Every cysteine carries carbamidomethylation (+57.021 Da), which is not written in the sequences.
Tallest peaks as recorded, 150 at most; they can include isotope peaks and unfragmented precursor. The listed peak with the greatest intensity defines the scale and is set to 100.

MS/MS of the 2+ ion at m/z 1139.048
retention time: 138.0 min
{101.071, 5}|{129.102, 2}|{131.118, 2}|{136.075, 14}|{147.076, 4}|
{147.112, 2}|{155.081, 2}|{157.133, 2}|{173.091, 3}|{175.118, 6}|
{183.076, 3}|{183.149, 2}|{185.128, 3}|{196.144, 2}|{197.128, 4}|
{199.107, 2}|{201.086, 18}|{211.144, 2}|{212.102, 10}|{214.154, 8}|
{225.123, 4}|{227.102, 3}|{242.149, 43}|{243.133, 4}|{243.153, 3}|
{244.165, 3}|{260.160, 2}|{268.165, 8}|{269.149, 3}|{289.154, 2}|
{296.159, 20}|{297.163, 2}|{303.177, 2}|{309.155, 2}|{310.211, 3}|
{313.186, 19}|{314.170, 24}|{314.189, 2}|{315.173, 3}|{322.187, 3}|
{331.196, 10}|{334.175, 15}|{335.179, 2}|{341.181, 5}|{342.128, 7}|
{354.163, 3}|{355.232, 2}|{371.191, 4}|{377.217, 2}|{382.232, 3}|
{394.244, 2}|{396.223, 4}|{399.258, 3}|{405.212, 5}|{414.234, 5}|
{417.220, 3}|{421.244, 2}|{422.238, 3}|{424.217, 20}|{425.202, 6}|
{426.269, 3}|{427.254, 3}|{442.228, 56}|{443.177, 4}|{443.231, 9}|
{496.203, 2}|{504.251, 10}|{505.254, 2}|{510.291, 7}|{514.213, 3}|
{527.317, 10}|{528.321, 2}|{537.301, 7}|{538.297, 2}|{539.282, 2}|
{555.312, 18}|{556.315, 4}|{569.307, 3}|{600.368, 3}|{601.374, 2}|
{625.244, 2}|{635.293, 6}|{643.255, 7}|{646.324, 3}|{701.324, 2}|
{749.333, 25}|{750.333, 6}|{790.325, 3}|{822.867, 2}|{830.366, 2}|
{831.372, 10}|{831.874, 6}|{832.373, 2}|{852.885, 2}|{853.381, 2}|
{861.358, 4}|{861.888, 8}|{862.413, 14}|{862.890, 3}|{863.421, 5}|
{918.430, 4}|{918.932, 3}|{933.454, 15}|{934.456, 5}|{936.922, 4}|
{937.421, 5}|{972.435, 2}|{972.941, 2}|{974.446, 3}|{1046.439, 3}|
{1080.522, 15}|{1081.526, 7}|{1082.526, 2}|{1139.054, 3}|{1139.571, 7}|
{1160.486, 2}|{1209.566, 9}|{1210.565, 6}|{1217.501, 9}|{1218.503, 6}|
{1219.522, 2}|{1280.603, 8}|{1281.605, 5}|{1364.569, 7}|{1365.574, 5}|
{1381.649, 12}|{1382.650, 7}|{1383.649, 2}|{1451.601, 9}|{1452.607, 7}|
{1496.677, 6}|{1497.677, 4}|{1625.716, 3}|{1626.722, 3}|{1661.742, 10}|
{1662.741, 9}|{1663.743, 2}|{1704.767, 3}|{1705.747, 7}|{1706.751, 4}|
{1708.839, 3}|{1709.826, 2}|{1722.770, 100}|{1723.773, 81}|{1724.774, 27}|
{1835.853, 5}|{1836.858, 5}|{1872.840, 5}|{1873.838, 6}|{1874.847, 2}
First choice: EALQIPEDTAEFAINMSNQR
Reliability: 0.99
Modifications: none; Chemical formula: C96H153N27O35S; Calculated monoisotopic mass: 2276.0743 Da; Explained intensity: 71%; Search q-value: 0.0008; Order not shown by the fragments: E1-A2
Interpreted peaks:
ion	m/z
immonium Q	101.07
internal-AL-CO	157.13
a2	173.09
y1	175.12
b2-H2O	183.08
internal-IP-CO	183.15
internal-AL	185.13
internal-PE-CO	199.11
b2	201.09
internal-IP	211.14
internal-LQ-CO	214.15
internal-PE	227.10
internal-LQ	242.15
internal-LQ M+1	243.15
b3-H2O	296.16
b3-H2O M+1	297.16
y2	303.18
internal-ALQ	313.19
b3	314.17
internal-ALQ M+1	314.19
b3 M+1	315.17
internal-PED	342.13
internal-LQI	355.23
a4	414.23
y3	417.22
b4-H2O	424.22
b4-NH3	425.20
internal-ALQI	426.27
b4	442.23
internal-PEDT	443.18
b4 M+1	443.23
y4	504.25
y4 M+1	505.25
internal-PEDTA	514.21
a5	527.32
a5 M+1	528.32
b5-H2O	537.30
b5	555.31
b5 M+1	556.32
y5	635.29
internal-PEDTAE	643.26
y6	749.33
y6 M+1	750.33
y15-H2O 2+	852.89
y15-H2O 2+ M+1	853.38
y15 2+	861.89
y7	862.41
y7 M+1	863.42
y16 2+	918.43
y16 2+ M+1	918.93
y8	933.45
y8 M+1	934.46
y9	1080.52
y9 M+1	1081.53
y9 M+2	1082.53
y10	1209.57
y10 M+1	1210.57
y11	1280.60
y11 M+1	1281.61
y12	1381.65
y12 M+1	1382.65
y12 M+2	1383.65
y13	1496.68
y13 M+1	1497.68
y14	1625.72
y14 M+1	1626.72
y15-H2O	1704.77
y15-NH3	1705.75
y15-NH3 M+1	1706.75
y15	1722.77
y15 M+1	1723.77
y15 M+2	1724.77
y16	1835.85
y16 M+1	1836.86

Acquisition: Sample details: organism: microbial mat metagenome (Epsilon- and Gammaproteobacteria); material: filamentous microbial biofilm; setting: shallow-water marine gas vent, about 3 m depth; extract: total protein, Laemmli buffer and urea, in-gel trypsin digest; method: label-free nanoLC-MS/MS, C18, Q Exactive HF, data-dependent acquisition. Digestion: trypsin.